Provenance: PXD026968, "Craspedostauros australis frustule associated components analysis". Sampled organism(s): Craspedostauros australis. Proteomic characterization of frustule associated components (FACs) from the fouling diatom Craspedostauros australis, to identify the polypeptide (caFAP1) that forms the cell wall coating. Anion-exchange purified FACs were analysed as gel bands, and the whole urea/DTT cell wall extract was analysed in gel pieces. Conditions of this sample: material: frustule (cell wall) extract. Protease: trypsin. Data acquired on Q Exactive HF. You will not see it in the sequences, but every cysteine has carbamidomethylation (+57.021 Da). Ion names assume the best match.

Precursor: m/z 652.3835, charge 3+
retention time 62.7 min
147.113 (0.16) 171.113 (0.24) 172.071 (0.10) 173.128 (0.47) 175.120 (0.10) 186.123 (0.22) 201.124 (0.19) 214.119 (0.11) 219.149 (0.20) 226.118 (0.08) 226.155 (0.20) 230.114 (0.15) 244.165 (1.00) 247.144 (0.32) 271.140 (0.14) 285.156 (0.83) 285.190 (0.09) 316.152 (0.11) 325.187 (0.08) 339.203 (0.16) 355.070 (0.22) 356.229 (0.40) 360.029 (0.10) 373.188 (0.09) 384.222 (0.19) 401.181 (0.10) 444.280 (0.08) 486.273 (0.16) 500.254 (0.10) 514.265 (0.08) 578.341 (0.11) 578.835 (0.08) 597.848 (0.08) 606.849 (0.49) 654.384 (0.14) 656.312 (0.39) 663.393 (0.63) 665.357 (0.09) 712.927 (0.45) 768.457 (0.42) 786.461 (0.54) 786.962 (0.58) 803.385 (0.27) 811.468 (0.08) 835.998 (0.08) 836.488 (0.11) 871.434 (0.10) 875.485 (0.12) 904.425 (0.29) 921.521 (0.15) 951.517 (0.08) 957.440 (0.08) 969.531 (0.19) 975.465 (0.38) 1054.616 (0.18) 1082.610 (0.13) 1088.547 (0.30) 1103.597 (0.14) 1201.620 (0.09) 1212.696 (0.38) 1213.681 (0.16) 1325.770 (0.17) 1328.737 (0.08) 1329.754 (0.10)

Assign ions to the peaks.
147.113 [y1] | 171.113 [b2] | 172.071 [GN internal] | 173.128 [SL-CO internal] | 186.123 [NV-CO internal] | 201.124 [SL internal] | 214.119 [NV internal] | 219.149 [VF-CO internal] | 226.118 [PQ internal] | 226.155 [y2-H2O] | 244.165 [y2] | 247.144 [VF internal] | 271.140 [GNV internal] | 285.156 [b3] | 325.187 [PQV internal] | 356.229 [a4] | 384.222 [b4] | 444.280 [y4] | 514.265 [b5-NH3] | 578.341 [y11^2] | 597.848 [y12-H2O^2] | 606.849 [y12^2] | 654.384 [y6-NH3] | 663.393 [y13^2] | 712.927 [y14^2] | 768.457 [y7] | 786.461 [y15^2] | 786.962 [y15^2 M+1] | 835.998 [y16^2] | 921.521 [y18^2] | 1054.616 [y10] | 1212.696 [y12] | 1325.770 [y13]

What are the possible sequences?
LGNVFVIGTGTKPQVSLPK (99%)

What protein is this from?
40S ribosomal protein S4 (CAUS1442_LOCUS13121, A0A7R9ZR30), residues 222 to 240.

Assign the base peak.
m/z 244.165 represents y2, namely the last 2 residues (PK), charge 1+.

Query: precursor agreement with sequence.
The m/z should be 652.3823 in theory, so the error is +1.8 ppm.

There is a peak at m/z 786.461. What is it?
The ion at m/z 786.461 is y15^2, corresponding to the last 15 residues (FVIGTGTKPQVSLPK), charge 2+.